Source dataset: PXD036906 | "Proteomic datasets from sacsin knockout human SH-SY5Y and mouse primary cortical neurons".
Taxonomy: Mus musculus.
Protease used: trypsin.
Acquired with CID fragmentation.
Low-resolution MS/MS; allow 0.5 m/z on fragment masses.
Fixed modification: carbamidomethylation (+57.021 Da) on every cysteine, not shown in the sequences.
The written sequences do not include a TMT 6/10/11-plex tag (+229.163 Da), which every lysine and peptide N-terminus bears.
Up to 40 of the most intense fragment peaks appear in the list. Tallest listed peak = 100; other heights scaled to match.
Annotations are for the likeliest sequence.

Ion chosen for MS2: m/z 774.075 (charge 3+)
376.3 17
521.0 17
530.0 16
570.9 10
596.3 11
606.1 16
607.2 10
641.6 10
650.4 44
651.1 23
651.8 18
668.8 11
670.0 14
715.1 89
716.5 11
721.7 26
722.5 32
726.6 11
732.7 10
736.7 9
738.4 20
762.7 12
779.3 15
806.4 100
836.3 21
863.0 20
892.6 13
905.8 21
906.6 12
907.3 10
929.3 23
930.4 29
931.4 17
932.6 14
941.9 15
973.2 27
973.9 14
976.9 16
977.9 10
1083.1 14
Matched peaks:
m/z 376.3: y1 +K
m/z 779.3: y4 +ENC
m/z 892.6: y5 +I
m/z 530.0: b7²⁺
m/z 715.1: b10²⁺ +QLE
m/z 836.3: b12²⁺ +IE
m/z 650.4: y3 or b9²⁺
m/z 973.2: b14²⁺ or y14-NH3²⁺
ID: ENLEETLQLEIENCK
How sure: 0.90
Mods: only the fixed ones; Chemical formula: C93[13C]8H168N22[15N]2O35S; Calculated mass: 2319.2034 Da; Share of listed intensity explained: 29%; Cleavages seen: 5 of 14; From protein: Rab GTPase-binding effector protein 1 (Rabep1, O35551); Position in protein: 721-735; Protein's organism: Mus musculus; Neutral mass: 2319.203 Da; Order not shown by the fragments: E1-L7, Q8-E10, N13-C14